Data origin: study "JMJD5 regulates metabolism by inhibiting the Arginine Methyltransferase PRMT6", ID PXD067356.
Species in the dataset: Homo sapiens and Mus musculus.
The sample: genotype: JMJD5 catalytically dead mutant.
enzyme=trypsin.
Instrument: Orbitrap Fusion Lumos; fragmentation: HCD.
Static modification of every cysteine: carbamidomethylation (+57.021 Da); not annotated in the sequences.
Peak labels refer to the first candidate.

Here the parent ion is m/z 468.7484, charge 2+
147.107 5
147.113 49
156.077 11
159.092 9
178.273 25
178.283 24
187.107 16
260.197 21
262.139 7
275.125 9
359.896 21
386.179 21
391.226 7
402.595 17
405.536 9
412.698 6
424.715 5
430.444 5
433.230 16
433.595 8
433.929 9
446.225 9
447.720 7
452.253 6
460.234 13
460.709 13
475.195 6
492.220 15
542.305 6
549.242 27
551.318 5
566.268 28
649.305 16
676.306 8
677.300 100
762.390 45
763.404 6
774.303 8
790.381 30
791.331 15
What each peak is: y1 at 147.113, y2 at 260.197, b4(2+) at 275.125, b3 at 386.179, precursor-NH3(2+) at 460.234, b4 at 549.242, y4 at 551.318, a5 at 649.305, b5 at 677.300, a6 at 762.390, b6 at 790.381
Interpretation: RDNYQIK 0.70